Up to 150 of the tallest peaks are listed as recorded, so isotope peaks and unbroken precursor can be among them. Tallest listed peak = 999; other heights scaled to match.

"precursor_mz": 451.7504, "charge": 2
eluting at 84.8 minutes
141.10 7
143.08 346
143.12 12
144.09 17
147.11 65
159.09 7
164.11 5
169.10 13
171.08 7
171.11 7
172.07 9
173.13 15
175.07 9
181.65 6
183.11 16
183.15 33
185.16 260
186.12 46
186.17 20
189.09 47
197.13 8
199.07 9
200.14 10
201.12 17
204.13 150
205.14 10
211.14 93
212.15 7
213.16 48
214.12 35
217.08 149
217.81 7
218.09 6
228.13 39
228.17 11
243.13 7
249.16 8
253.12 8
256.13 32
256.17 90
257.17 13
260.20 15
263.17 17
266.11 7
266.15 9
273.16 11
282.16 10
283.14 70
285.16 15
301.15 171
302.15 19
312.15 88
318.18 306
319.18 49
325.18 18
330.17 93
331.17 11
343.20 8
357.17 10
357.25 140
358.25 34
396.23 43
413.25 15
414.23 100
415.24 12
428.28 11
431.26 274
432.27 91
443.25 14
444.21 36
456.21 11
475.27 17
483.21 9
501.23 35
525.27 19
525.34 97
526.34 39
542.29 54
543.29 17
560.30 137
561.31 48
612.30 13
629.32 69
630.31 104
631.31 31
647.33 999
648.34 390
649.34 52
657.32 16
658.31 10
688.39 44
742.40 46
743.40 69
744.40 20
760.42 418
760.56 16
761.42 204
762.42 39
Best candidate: (carb)-VISELNGK (prob. 90%)
Mods: carbamylation on the N-terminus; Calculated monoisotopic mass: 901.4869 Da; Precursor error: -0.7 ppm; Bond coverage: 7 of 7; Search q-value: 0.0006; Precursor neutral mass: 901.486 Da; Order taken from the database: none
Peak assignments: 147.11: y1, 204.13: y2, 318.18: y3, 431.26: y4, 560.30: y5, 647.33: y6, 760.42: y7, 143.08: b1, 256.17: b2, 343.20: b3, 186.12: y2-H2O, 301.15: y3-NH3, 413.25: y4-H2O, 414.23: y4-NH3, 542.29: y5-H2O, 629.32: y6-H2O, 630.31: y6-NH3, 742.40: y7-H2O, 325.18: b3-H2O, 228.17: a2, 172.07: internal NG, 173.13: internal IS-CO, 183.11: internal IS-H2O, 189.09: internal SE-CO, 199.07: internal SE-H2O, 200.14: internal LN-CO, 201.12: internal IS, 217.08: internal SE, 228.13: internal LN, 243.13: internal EL, 285.16: internal LNG, 312.15: internal ISE-H2O, 330.17: internal ISE, 357.17: internal ELN, 443.25: internal ISEL, 444.21: internal SELN, 144.09: b1 M+1, 205.14: y2 M+1, 218.09: internal SE M+1, 257.17: b2 M+1, 302.15: y3-NH3 M+1, 319.18: y3 M+1, 331.17: internal ISE M+1, 415.24: y4-NH3 M+1, 432.27: y4 M+1, 561.31: y5 M+1, 631.31: y6-NH3 M+1, 648.34: y6 M+1, 649.34: y6 M+2, 761.42: y7 M+1, 762.42: y7 M+2

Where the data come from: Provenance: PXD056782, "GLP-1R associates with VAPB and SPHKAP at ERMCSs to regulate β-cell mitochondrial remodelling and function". Sample species: Rattus norvegicus. Conditions of this sample: material: beta cell line (insulinoma cells); extract: anti-FLAG co-immunoprecipitate, on-bead tryptic digest. The protein sample was treated with trypsin for digestion. Run on Q Exactive, fragmented with HCD.